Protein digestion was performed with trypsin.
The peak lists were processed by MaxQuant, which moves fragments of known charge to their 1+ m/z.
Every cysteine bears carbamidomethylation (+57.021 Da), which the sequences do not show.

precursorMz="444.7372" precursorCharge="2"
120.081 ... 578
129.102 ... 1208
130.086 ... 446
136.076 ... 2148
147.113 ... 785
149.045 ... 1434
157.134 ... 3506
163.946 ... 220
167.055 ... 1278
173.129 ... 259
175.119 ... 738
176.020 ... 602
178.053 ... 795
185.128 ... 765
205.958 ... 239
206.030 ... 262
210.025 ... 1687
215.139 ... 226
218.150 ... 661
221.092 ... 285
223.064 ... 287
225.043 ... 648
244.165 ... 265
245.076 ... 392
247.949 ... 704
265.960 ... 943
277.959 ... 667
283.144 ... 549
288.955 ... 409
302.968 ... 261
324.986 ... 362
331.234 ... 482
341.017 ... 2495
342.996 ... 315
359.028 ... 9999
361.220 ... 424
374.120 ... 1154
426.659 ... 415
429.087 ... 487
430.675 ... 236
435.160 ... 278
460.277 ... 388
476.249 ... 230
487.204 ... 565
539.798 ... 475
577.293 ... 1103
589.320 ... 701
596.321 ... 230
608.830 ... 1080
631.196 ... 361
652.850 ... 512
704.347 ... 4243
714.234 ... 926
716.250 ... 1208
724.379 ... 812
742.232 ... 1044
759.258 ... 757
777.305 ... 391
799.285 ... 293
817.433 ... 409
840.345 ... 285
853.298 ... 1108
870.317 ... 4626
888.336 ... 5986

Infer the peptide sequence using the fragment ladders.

Taking the precursor at m/z 444.7372 with its charge of 2+, we get a neutral mass of 887.460 Da.

From the C-terminus, the y series, with water plus one proton (19.018) as its origin:
y1 147.113: +128.095 = K
y2 218.150: +71.037 = A
y3 331.234: +113.084 = L/I
y4 460.277: +129.043 = E
y5 589.320: +129.043 = E
y6 704.347: +115.027 = D
y7 817.433: +113.086 = L/I
From the final y ion to the full peptide (MH+): 71.03 = A

Peptide: ALDEELAK | calculated mass: 887.460 Da. The mass differences alone cannot distinguish L from I.

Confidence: confident
Annotated peaks:
147.113  y1 +K
218.150  y2 +A
331.234  y3 +L
460.277  y4 +E
589.320  y5 +E
704.347  y6 +D
817.433  y7 +L
185.128  b2 +AL
129.102  y1-H2O
130.086  y1-NH3
157.134  a2